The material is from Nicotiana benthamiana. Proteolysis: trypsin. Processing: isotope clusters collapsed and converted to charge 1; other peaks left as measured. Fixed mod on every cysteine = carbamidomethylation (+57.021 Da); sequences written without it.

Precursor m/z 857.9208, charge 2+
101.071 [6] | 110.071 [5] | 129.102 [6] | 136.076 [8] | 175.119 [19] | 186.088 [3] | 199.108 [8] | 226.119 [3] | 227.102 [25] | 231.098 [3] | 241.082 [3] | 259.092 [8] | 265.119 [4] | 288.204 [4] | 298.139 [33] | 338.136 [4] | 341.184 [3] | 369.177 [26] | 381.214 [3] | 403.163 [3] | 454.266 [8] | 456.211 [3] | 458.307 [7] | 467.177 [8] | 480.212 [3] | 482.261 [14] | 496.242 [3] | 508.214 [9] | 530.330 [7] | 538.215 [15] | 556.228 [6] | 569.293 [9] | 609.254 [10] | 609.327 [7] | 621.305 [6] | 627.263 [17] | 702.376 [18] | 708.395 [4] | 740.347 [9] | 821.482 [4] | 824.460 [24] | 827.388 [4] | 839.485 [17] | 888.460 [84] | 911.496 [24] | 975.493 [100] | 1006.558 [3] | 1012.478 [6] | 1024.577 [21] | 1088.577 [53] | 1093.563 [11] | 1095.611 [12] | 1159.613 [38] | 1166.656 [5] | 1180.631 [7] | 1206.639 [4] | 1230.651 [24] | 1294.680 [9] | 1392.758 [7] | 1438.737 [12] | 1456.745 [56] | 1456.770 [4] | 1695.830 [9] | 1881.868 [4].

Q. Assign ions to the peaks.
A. 175.119 y1, 288.204 y2, 458.307 y4, 888.460 y8, 975.493 y9, 1088.577 y10, 1159.613 y11, 1230.651 y12, 1456.745 y14, 259.092 b2, 556.228 b5, 627.263 b6, 740.347 b7, 824.460 y8-CH4SO, 911.496 y9-CH4SO, 1024.577 y10-CH4SO, 1095.611 y11-CH4SO, 1166.656 y12-CH4SO, 1438.737 y14-H2O, 241.082 b2-H2O, 338.136 b3-H2O, 467.177 b4-H2O, 538.215 b5-H2O, 609.254 b6-H2O, 231.098 a2, 199.108 int(EP-CO), 227.102 int(EP), 298.139 int(PEA), 369.177 int(PEAA), 403.163 int(SPAM[+15.9949]), 482.261 int(PEAAL), 569.293 int(PEAALS)

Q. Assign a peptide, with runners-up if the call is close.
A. EEPEAALSPAM[+15.9949]DAVIR (0.99)

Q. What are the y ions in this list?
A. y1, y2, y4, y8, y9, y10, y11, y12 and y14.

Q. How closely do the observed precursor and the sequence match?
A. The calculated m/z equals 857.9195; accordingly, the error equals +1.6 ppm.

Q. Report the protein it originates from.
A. Poly(RC)-binding protein 3-like (LOC104236050, A0A1U7X7X6, Nicotiana sylvestris), residues 125 to 140.